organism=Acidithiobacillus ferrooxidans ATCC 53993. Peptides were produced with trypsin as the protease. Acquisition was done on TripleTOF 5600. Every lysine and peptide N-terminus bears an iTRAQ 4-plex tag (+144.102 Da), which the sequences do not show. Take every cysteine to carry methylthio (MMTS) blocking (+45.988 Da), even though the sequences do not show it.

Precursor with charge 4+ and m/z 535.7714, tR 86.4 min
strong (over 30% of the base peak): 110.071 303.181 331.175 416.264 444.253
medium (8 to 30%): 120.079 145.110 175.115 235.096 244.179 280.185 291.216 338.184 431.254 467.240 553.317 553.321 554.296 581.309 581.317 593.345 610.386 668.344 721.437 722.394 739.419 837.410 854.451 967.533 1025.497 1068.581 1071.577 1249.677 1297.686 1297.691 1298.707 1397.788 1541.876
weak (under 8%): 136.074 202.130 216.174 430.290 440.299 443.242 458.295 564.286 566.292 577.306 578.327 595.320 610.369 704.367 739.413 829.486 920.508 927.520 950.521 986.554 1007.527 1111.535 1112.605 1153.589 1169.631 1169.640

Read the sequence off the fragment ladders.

With m/z 535.7714 and charge 4+, the precursor has a neutral mass of 2139.056 Da.

From the C-terminus, the y series, with water plus one proton (19.018) as its origin:
y1 291.216: +272.198 = K(+144.10)
y3 610.386: +319.170 = tentatively R + Y, order unknown
y4 739.419: +129.033 = E
y5 854.451: +115.032 = D
y6 967.533: +113.082 = L/I
y7 1068.581: +101.048 = T
y8 1169.631: +101.050 = T
y ion 1297.686: +128.055 = tentatively Q, or A + G, order unknown
Step from the last y ion to MH+: 842.38 = an unresolved gap

From the N-terminus, the b series, with one proton (1.007) as its origin:
b1 202.130: +201.123 = G with the terminal +144.10
b2 331.175: +129.045 = E
b3 444.253: +113.078 = L/I
b4 581.317: +137.064 = H

b 581.317 plus y 1297.686 differs from the neutral mass plus two protons by 262.07 = tentatively C(+45.99) + L/I, or D + M(+15.99), or M + M, order unknown

Sequence with mass gaps: GELH{262.07}{128.055}TTLDE{319.170}K. L = Leu or Ile.

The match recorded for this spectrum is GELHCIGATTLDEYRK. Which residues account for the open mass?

Gap 262.07 -> C(mmts)I (262.081)
Gap 128.055 -> GA (128.059)
Gap 319.170 -> YR (319.164)
Calculated mass 2139.070 Da; observed 2139.056 Da.

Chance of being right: 99%
Identified fragments:
Imm-H: 110.07
Imm-Y: 136.07
tag ion: 145.11
b1: 202.13
y1: 291.22
a2: 303.18
b2: 331.18
a3: 416.26
y2-17: 430.29
b3: 444.25
a4: 553.32
y13^3: 566.29
b4: 581.32
y3-17: 593.35
y3: 610.39
y4-17: 722.39
y4: 739.42
y5-17: 837.41
y5: 854.45
y6-17: 950.52
y6: 967.53
y7: 1068.58
y8: 1169.63
y10: 1297.69